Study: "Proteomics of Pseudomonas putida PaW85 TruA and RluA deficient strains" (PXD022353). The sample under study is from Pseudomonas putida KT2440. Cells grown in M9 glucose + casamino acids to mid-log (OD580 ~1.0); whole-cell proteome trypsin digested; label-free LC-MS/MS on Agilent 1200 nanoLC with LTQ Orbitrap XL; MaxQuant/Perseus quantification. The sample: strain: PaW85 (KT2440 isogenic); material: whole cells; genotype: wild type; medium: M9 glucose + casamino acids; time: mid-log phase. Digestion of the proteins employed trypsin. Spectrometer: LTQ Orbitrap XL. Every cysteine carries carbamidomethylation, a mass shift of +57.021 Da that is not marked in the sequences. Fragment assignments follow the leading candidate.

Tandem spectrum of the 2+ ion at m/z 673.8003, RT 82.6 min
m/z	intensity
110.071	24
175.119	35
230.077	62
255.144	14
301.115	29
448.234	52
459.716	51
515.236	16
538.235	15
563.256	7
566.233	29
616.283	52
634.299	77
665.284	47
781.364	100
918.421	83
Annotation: 175.12 = y1 +R, 448.23 = y3 +CI, 563.26 = y4 +D, 634.30 = y5 +A, 781.36 = y6 +F, 918.42 = y7 +H, 459.72 = y7²⁺, 616.28 = y11²⁺, 230.08 = b3 +DGG, 301.12 = b4 +A, 566.23 = b6 +QH, 515.24 = y8-NH3²⁺, 538.24 = a6, 665.28 = prec-NH3²⁺, 110.07 = Imm-H
Rank 1: DGGAQHFADCIR (50%) / DGGAQHFADCLR (50%)